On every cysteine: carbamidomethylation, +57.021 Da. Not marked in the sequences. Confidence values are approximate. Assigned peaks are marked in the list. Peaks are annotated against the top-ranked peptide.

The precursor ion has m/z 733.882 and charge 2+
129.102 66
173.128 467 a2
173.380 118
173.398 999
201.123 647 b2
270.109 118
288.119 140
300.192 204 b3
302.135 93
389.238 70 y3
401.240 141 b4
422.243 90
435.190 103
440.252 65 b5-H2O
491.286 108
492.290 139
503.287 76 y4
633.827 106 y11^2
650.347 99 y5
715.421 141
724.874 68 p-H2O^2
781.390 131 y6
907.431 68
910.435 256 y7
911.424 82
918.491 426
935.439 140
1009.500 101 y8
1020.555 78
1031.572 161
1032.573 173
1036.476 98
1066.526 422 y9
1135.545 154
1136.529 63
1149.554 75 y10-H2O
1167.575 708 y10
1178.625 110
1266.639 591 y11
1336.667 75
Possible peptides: {"TVVTGVEMFNKEL": "firm, 99%"}
Modified residues: none | Formula: C65H107N15O21S | Backbone bonds with an ion: 9 of 12 | Protein match: Elongation factor Tu (tuf, A0A0D8FWX0) | Protein's organism: Ferrimicrobium acidiphilum | Order taken from the database: T1-V2, K11-L13

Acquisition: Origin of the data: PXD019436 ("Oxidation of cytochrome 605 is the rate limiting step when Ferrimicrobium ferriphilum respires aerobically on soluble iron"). The analysed material came from Ferrimicrobium acidiphilum DSM 19497. The protease here was trypsin. The fragmentation method was HCD, and the measurements were made on Orbitrap Fusion.